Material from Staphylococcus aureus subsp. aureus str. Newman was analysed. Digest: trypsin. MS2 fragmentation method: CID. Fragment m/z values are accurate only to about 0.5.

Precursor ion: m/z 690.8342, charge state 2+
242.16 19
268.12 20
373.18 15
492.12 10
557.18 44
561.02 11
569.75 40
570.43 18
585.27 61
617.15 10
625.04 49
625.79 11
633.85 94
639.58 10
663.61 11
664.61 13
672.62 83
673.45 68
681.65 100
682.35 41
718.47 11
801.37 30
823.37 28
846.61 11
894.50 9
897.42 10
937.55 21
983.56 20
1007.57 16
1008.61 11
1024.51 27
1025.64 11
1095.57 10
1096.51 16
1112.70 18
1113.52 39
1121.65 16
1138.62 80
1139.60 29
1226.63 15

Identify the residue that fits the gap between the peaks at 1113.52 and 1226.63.
The gap equals 113.11 and corresponds to leucine or isoleucine (L/I), which has a residue mass of 113.08.

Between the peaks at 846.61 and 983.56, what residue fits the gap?
Gap of 136.95 observed, consistent with residue mass 137.06 for histidine (H).

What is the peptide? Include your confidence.
  NPGEHQYATDIK(+8), probability 99%

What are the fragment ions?
268.12	y2+
718.47	y6+
846.61	y7+
983.56	y8+
1112.70	y9+
585.27	y10++
633.85	y11++
897.42	b8+
1113.52	b10+
1226.63	b11+
625.04	y11-H2O++
1096.51	b10-NH3+
557.18	y9++ or b10++
1095.57	y9-NH3+ or b10-H2O+
681.65	p-H2O++